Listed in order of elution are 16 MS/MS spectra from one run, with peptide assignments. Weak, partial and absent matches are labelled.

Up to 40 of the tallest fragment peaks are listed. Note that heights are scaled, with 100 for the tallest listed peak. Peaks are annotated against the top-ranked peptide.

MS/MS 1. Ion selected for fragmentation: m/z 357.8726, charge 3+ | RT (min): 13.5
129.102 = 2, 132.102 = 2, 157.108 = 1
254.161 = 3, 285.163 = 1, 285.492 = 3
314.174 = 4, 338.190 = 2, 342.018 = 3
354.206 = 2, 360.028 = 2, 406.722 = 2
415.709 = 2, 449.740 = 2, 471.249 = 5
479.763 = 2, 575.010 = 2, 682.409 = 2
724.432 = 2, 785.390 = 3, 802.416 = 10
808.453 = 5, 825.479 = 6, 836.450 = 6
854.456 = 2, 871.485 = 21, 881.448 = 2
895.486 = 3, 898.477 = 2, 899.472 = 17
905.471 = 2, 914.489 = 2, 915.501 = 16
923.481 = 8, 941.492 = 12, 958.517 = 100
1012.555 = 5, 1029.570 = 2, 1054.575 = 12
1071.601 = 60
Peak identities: {"y1": 132.102, "b2": 254.161, "b6-NH3^2+": 354.206, "y8-NH3^2+": 449.740, "b6": 724.432, "b7-NH3": 836.450, "y8-NH3": 898.477, "y8": 915.501, "b8-NH3": 923.481, "precursor": 1071.601}
First choice: RPGTRRESL - 90%
Theoretical neutral mass: 1070.5945 Da | Share of listed intensity explained: 30%

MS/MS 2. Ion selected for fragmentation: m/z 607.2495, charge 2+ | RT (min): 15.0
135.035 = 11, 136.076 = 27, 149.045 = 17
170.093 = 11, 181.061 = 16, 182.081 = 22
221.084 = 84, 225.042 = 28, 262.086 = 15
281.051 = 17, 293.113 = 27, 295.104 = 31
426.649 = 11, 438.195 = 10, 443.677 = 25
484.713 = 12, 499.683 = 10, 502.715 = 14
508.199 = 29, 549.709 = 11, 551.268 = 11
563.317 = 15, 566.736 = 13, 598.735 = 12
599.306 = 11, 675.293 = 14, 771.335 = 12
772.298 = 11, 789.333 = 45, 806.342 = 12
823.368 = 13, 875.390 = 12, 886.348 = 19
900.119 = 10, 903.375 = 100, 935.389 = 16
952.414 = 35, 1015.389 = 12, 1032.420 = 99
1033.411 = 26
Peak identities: {"immonium Y": 136.076, "y1": 182.081, "b2": 262.086, "y2-H2O": 293.113, "b7-NH3^2+": 443.677, "b8-NH3^2+": 508.199, "precursor-NH3^2+": 598.735, "b5": 675.293, "b6-NH3": 772.298, "b6": 789.333, "y6-NH3": 806.342, "y6": 823.368, "b7-NH3": 886.348, "b7": 903.375, "y7-NH3": 935.389, "y7": 952.414, "b8-NH3": 1015.389, "b8": 1032.420}
First choice: NM[Oxidation]ERQNNEY - 99%
Theoretical neutral mass: 1212.4830 Da | Share of listed intensity explained: 57%

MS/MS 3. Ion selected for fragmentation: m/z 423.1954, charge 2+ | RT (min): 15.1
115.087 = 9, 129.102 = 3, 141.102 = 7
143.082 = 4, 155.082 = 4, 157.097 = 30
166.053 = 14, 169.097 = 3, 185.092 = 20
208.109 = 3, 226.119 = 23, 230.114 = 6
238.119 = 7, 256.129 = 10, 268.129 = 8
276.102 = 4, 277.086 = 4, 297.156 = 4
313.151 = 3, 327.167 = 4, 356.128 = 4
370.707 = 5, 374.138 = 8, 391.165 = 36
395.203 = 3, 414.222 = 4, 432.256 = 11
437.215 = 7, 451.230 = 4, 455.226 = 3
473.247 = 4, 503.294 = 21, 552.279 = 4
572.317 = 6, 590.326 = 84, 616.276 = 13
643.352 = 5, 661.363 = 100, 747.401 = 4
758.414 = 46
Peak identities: {"a2": 115.087, "b2": 143.082, "y1": 166.053, "internal PGA": 226.119, "b3": 230.114, "internal ASP-H2O": 238.119, "internal ASP": 256.129, "y2-H2O": 276.102, "y2-NH3": 277.086, "internal APQ": 297.156, "internal ASPG": 313.151, "b4": 327.167, "y3-NH3": 374.138, "y3": 391.165, "b6-H2O": 437.215, "internal PGAPQ": 451.230, "b6": 455.226, "b7": 552.279, "y6": 616.276}
First choice: AASPGAPQM[Oxidation] - 99%
Theoretical neutral mass: 844.3749 Da | Share of listed intensity explained: 31%

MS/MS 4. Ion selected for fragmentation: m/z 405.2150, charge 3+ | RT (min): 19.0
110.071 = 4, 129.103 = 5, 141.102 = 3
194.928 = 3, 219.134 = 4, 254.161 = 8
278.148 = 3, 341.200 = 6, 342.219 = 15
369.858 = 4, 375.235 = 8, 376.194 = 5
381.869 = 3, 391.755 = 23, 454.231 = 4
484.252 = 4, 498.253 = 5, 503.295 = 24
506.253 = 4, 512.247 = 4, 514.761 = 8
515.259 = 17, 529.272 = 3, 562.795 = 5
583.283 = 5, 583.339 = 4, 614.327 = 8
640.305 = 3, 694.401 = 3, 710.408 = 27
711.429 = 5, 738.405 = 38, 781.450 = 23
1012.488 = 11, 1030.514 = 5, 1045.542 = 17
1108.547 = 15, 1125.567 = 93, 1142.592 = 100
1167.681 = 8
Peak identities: {"a2": 141.102, "y2": 219.134, "internal PR": 254.161, "y3": 375.235, "b8^2+": 498.253, "y4": 503.295, "internal PREE": 512.247, "y8-NH3^2+": 514.761, "y9-H2O^2+": 562.795, "b5": 583.283, "y5-NH3": 614.327, "internal PREEQ": 640.305, "y8": 1045.542, "y9-NH3": 1125.567, "y9": 1142.592}
First choice: APREEQQRSL - 99%
Theoretical neutral mass: 1212.6211 Da | Share of listed intensity explained: 55%

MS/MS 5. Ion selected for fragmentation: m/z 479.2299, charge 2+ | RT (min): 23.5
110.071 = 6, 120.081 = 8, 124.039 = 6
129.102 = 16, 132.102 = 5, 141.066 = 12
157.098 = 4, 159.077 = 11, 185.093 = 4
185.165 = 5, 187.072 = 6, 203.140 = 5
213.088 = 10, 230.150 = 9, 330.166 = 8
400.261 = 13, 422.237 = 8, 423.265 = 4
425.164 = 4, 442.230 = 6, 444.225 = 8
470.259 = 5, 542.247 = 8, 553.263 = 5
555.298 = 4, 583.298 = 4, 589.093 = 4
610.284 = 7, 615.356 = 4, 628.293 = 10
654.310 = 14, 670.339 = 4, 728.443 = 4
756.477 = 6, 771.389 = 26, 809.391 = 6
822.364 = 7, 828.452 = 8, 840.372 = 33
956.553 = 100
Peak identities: {"a2": 159.077, "b2": 187.072, "y3": 330.166, "internal PDPD": 425.164, "internal TKPD": 442.230, "y5": 542.247, "b6-H2O": 610.284, "b6": 628.293, "y6": 670.339, "y7": 771.389, "b8-H2O": 822.364, "b8": 840.372}
First choice: GETKPDPDV - 99%
Theoretical neutral mass: 956.4451 Da | Share of listed intensity explained: 31%

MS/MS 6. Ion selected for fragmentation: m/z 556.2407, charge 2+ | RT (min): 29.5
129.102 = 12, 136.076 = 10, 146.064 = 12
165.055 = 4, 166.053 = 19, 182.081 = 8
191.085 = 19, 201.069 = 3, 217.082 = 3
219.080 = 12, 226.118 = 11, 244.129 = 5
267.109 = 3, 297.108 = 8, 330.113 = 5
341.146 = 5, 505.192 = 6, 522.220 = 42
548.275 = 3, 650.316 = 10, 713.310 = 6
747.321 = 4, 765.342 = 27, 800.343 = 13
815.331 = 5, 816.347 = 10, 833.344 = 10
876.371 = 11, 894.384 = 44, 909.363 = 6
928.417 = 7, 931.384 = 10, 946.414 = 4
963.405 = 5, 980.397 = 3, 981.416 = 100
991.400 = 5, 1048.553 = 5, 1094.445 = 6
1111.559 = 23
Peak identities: {"immonium Y": 136.076, "y1": 166.053, "b2": 267.109, "b7-H2O": 815.331, "b7": 833.344, "b8-H2O": 928.417, "b8": 946.414}
First choice: HETTYNSIM[Oxidation] - 90%
Theoretical neutral mass: 1110.4652 Da | Share of listed intensity explained: 11%
Further peaks fit a co-eluting peptide: MSEDKPQDY (2+, m/z 556.73): y1 182.081, b2 219.080, y2 297.108, y4 522.220, y5 650.316, y6 765.342, y7 894.384, b8 931.384, y8 981.416

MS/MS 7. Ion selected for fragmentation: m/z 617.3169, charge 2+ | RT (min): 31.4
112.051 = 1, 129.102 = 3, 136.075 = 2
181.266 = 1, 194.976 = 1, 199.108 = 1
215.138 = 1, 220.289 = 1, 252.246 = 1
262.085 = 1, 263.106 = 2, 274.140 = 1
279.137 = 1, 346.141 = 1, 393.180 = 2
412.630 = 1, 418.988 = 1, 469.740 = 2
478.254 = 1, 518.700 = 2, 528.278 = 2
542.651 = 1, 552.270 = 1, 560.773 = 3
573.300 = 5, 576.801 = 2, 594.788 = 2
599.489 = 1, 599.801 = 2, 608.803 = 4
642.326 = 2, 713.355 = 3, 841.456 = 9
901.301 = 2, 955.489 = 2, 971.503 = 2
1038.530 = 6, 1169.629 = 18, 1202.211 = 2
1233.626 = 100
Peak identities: {"y2-CH4SO": 215.138, "y2": 279.137, "y3": 393.180, "b8-NH3^2+": 469.740, "b8^2+": 478.254, "b4": 528.278, "precursor-NH3^2+": 608.803, "b5": 642.326, "b6": 713.355, "b7": 841.456, "b8": 955.489, "b9-CH4SO": 1038.530, "precursor": 1233.626}
First choice: RELENAKNM[Oxidation]L - 90%
Theoretical neutral mass: 1232.6183 Da | Share of listed intensity explained: 68%

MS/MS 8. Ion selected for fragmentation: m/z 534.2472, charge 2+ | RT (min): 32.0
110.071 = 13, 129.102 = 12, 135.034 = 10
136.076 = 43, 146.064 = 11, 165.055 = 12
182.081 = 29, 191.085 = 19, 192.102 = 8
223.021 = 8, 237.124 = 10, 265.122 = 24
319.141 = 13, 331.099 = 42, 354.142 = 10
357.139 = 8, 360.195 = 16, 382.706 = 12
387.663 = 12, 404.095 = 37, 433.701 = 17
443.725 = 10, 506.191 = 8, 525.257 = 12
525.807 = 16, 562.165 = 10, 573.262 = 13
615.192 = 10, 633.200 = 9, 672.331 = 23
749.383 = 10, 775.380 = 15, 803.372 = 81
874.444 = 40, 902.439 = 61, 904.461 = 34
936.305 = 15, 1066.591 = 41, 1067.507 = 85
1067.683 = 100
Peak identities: {"y2": 265.122, "b5": 573.262, "b6": 672.331, "a7": 775.380, "b7": 803.372, "a8": 874.444, "b8": 902.439}
First choice: RETGEVMVM[Oxidation] - 98%
Theoretical neutral mass: 1066.4787 Da | Share of listed intensity explained: 27%

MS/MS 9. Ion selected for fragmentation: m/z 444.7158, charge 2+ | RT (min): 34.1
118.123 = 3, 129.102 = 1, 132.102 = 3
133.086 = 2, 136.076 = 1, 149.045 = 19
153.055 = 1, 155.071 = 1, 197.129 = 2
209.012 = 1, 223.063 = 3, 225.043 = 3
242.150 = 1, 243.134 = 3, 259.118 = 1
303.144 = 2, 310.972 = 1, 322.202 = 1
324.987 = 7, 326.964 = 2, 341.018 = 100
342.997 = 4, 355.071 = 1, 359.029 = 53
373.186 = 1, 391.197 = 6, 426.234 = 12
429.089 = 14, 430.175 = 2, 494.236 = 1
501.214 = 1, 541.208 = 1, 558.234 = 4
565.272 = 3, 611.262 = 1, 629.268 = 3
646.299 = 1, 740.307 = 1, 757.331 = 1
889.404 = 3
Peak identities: {"y1": 132.102, "y2-H2O": 242.150, "y2-NH3": 243.134, "b4": 430.175, "b6-CH4SO": 494.236, "b5": 501.214, "b6-NH3": 541.208, "b6": 558.234, "b7-CH4SO": 565.272, "b7-H2O": 611.262, "b7": 629.268, "b8-NH3": 740.307, "b8": 757.331}
First choice: GPQM[Oxidation]AGAQL - 90%
Theoretical neutral mass: 887.4171 Da | Share of listed intensity explained: 10%

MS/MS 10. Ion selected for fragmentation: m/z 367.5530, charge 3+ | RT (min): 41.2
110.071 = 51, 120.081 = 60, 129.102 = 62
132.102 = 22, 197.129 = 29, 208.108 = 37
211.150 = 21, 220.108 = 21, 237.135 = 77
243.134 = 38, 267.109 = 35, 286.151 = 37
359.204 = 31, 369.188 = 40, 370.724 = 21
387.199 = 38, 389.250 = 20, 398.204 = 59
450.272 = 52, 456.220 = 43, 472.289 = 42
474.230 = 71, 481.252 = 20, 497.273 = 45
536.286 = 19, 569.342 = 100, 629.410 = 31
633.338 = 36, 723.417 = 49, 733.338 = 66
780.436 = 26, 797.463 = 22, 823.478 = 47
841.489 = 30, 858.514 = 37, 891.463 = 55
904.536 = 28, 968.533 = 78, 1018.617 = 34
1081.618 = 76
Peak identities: {"y1": 132.102, "y2-NH3": 243.134, "b6^2+": 370.724, "b6-NH3": 723.417, "b7-H2O": 823.478, "b7": 841.489}
First choice: KVRDLQTQL - 90%
Theoretical neutral mass: 1099.6350 Da | Share of listed intensity explained: 12%
Further peaks fit a co-eluting peptide: RETSMVHEL (3+, m/z 367.85): b2 286.151, b3 387.199, y3 398.204, b4 474.230, y4 497.273

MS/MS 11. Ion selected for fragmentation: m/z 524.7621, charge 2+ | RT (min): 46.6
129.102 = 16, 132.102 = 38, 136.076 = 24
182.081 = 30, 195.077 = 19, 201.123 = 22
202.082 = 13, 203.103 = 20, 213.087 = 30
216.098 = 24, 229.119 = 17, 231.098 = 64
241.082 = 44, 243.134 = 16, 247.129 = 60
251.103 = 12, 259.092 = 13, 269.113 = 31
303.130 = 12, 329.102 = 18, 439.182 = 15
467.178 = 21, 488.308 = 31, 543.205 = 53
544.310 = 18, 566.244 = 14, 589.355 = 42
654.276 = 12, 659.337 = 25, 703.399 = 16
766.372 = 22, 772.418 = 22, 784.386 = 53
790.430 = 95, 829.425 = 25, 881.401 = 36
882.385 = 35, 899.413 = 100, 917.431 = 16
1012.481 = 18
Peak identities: {"y1": 132.102, "internal SN": 202.082, "internal NT": 216.098, "y2-H2O": 229.119, "a2": 231.098, "b2-H2O": 241.082, "y2": 247.129, "b2": 259.092, "internal SNT": 303.130, "y4": 488.308, "b5-H2O": 543.205, "y5": 589.355, "y6": 703.399, "y7-H2O": 772.418, "b7-H2O": 784.386, "y7": 790.430, "b8-H2O": 899.413}
First choice: EESNTKIDL - 99%
Theoretical neutral mass: 1047.5084 Da | Share of listed intensity explained: 58%

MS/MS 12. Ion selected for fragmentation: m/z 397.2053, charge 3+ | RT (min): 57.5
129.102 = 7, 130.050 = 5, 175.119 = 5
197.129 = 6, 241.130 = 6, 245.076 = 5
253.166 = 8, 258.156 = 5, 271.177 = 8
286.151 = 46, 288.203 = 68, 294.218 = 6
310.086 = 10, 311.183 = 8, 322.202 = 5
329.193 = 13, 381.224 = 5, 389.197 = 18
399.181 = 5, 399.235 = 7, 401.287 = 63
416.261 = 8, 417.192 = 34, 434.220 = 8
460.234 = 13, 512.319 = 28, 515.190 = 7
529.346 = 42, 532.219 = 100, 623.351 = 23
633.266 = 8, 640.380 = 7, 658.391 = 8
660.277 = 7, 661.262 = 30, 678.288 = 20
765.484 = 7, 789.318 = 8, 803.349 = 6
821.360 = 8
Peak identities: {"a2": 258.156, "b2": 286.151, "internal TAR-H2O": 311.183, "internal TAR": 329.193, "a3": 389.197, "b3-H2O": 399.181, "b3": 417.192, "b4-NH3": 515.190, "b4": 532.219, "b5": 633.266, "y6-H2O": 640.380, "y6": 658.391}
First choice: REMDTARTPL - 90%
Theoretical neutral mass: 1188.5921 Da | Share of listed intensity explained: 38%

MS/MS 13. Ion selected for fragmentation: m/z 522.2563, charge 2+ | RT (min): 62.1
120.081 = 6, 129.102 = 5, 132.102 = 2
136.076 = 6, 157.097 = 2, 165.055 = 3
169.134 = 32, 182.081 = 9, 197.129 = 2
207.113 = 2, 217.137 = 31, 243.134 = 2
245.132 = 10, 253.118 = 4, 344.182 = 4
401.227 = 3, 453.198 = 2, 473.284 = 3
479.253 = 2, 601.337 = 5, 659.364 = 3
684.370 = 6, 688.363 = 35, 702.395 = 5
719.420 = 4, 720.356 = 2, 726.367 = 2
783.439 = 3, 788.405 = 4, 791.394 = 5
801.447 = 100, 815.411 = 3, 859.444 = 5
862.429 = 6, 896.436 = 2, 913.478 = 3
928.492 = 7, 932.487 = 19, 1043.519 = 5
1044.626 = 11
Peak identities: {"immonium F": 120.081, "immonium Y": 136.076, "y1": 182.081, "a2": 207.113, "y2": 253.118, "b6": 720.356, "b7": 791.394, "b8": 862.429, "y8": 896.436}
First choice: FSDKELAAY - 90%
Theoretical neutral mass: 1042.4971 Da | Share of listed intensity explained: 11%

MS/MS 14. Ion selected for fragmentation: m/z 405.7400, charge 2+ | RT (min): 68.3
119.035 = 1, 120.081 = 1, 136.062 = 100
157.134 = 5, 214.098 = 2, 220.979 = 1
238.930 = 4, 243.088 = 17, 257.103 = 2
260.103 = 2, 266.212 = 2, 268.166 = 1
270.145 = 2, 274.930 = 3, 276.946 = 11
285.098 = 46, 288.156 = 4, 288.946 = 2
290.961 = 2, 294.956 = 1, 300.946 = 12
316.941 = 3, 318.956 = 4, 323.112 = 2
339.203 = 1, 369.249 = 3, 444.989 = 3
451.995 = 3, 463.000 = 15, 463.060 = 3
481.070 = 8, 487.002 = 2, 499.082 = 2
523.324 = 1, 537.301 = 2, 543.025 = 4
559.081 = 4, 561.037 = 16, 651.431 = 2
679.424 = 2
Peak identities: {"b3": 268.166, "b4": 339.203}
First choice: LGPAAAPTL - 40%

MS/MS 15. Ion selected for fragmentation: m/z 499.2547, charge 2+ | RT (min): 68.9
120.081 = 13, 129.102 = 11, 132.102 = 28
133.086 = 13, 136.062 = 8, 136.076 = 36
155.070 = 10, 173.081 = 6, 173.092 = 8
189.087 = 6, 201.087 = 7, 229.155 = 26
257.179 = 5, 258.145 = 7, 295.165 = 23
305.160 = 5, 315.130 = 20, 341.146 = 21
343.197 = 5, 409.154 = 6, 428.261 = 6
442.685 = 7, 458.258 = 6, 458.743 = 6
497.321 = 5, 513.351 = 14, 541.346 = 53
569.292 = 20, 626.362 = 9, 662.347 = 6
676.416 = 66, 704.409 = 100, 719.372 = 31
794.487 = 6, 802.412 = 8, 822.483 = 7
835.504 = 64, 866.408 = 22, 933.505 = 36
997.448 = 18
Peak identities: {"immonium F": 120.081, "y1": 132.102, "b2": 258.145, "b4": 458.258, "b6": 662.347, "b7": 719.372, "b8-CH4SO": 802.412, "b8": 866.408}
First choice: KETVGFGM[Oxidation]L - 90%
Theoretical neutral mass: 996.4950 Da | Share of listed intensity explained: 16%

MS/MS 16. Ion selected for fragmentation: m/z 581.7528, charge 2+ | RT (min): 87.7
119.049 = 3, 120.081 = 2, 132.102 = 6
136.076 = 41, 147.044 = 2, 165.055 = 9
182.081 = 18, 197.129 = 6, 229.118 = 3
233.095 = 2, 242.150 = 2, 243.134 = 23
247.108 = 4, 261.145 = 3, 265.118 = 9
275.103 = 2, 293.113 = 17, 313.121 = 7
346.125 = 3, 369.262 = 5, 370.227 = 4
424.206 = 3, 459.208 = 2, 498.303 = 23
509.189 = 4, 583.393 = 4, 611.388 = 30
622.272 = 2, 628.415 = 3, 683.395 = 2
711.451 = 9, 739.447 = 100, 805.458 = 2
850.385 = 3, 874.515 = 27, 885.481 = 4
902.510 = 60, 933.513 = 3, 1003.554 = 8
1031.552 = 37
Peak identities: {"immonium Y": 136.076, "y1": 182.081, "b2-H2O": 233.095, "y2": 313.121, "b4": 509.189, "b5": 622.272, "b7": 850.385}
First choice: YSEEIVEMY - 85%
Theoretical neutral mass: 1161.4900 Da | Share of listed intensity explained: 16%
Further peaks fit a co-eluting peptide: RLVEIQYEL (2+, m/z 581.83): y1 132.102, y2 261.145, b3 369.262, y3 424.206, b4 498.303, b5 611.388, b6 739.447, b7 902.510, b8 1031.552

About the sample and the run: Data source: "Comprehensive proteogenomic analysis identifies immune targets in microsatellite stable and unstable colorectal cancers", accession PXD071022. Sample species: Homo sapiens. Recorded for this sample: material: primary tumor tissue (colon); clinical group: colorectal adenocarcinoma; extract: HLA class I peptides (W6/32 immunoprecipitation). The peptides were not produced by a protease digestion step. Source instrument: Orbitrap Ascend.